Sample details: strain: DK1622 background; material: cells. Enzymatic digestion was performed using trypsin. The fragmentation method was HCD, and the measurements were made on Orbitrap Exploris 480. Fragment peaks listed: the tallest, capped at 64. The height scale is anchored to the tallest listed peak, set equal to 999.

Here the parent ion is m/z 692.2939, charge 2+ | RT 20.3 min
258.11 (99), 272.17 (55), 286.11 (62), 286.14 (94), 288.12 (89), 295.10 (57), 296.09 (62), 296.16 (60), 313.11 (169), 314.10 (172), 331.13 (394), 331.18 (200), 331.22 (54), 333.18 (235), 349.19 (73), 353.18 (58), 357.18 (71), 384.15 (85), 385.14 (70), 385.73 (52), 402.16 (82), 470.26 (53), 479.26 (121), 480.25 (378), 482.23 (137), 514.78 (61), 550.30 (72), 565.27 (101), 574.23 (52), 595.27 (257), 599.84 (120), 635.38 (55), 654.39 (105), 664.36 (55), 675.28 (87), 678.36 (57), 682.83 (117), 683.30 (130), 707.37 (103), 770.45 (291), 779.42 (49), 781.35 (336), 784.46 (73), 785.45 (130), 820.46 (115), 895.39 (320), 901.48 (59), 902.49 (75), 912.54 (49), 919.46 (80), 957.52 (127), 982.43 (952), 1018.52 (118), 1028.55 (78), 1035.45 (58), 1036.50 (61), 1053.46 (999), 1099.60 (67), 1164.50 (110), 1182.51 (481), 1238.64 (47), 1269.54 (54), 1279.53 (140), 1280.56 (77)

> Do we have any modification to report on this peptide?
Modifications to report: none.

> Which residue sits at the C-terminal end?
K (lysine).

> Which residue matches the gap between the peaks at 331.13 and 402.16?
For a gap of 71.03, the match is alanine (A), with residue mass 71.04.

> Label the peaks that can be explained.
y3 +GEK (333.18), y4 +F (480.25), y5 +D (595.27), y6 +W (781.35), y7 +N (895.39), y8 +S (982.43), y9 +A (1053.46), y10 +E (1182.51), y11 +S (1269.54), b3 +NSE (331.13), b4 +A (402.16), y9-H2O (1035.45), y10-H2O (1164.50), b3-H2O (313.11), b3-NH3 (314.10), b4-H2O (384.15), b4-NH3 (385.14), internal SEA (288.12)

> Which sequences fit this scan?
NSEASNWDFGEK - 99%

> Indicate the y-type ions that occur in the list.
y3, y4, y5, y6, y7, y8, y9, y10 and y11.

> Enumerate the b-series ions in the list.
b3 and b4.